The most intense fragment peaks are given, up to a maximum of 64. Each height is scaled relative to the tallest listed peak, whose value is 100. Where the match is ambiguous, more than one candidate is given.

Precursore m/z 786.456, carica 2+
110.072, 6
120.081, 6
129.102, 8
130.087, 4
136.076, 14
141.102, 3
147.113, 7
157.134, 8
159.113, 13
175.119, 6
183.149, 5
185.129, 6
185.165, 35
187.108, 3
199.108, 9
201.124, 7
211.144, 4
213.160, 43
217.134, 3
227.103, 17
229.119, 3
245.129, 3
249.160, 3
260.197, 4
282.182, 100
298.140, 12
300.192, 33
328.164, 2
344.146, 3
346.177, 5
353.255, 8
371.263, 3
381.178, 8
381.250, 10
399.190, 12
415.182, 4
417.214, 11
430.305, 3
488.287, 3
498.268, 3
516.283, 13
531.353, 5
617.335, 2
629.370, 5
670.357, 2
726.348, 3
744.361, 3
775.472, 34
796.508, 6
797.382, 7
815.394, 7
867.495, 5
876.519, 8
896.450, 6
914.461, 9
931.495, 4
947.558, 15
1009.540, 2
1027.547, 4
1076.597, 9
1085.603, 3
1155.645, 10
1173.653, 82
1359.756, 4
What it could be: {"VLSVPEATPFTAVLK": 0.99}
Modified residues: none; Intensity explained: 78%; Observed mass: 1570.897 Da; Order not fixed by the main ion series: V1-L2, P9-F10, A12-V13
Marked peaks:
110.072, 6 <unknown>
120.081, 6 <imm. F>
129.102, 8 <y1-18>
130.087, 4 <y1-17>
136.076, 14 <unknown>
141.102, 3 <unknown>
147.113, 7 <y1>
157.134, 8 <unknown>
159.113, 13 <int. SV-28>
175.119, 6 <unknown>
183.149, 5 <unknown>
185.129, 6 <unknown>
185.165, 35 <a2>
187.108, 3 <int. SV>
199.108, 9 <int. TP>
201.124, 7 <int. LS>
211.144, 4 <unknown>
213.160, 43 <b2>
217.134, 3 <int. PF-28>
227.103, 17 <int. PE>
229.119, 3 <unknown>
245.129, 3 <int. PF>
249.160, 3 <unknown>
260.197, 4 <y2>
282.182, 100 <b3-18>
298.140, 12 <int. PEA>
300.192, 33 <b3>
328.164, 2 <int. TPF-18>
344.146, 3 <unknown>
346.177, 5 <int. TPF>
353.255, 8 <unknown>
371.263, 3 <unknown>
381.178, 8 <unknown>
381.250, 10 <b4-18>
399.190, 12 <int. PEAT>
415.182, 4 <unknown>
417.214, 11 <int. ATPF>
430.305, 3 <y4>
488.287, 3 <unknown>
498.268, 3 <unknown>
516.283, 13 <int. PFTAV>
531.353, 5 <y5>
617.335, 2 <unknown>
629.370, 5 <int. PFTAVL>
670.357, 2 <unknown>
726.348, 3 <unknown>
744.361, 3 <unknown>
775.472, 34 <y7>
796.508, 6 <unknown>
797.382, 7 <unknown>
815.394, 7 <unknown>
867.495, 5 <unknown>
876.519, 8 <y8>
896.450, 6 <unknown>
914.461, 9 <unknown>
931.495, 4 <unknown>
947.558, 15 <y9>
1009.540, 2 <unknown>
1027.547, 4 <unknown>
1076.597, 9 <y10>
1085.603, 3 <unknown>
1155.645, 10 <y11-18>
1173.653, 82 <y11>
1359.756, 4 <y13>

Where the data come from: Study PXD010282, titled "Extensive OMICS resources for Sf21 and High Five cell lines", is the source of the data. Organisms in this study: Spodoptera frugiperda and Trichoplusia ni. Conditions of this sample: strain: Sf21; material: cells; extract: tryptic peptides, high pH reversed-phase prefractionated; method: MaxQuant Andromeda peak list, HCD FTMS. enzyme=trypsin. Multiply charged fragments may be listed at their singly charged m/z, since the data were charge-deconvoluted.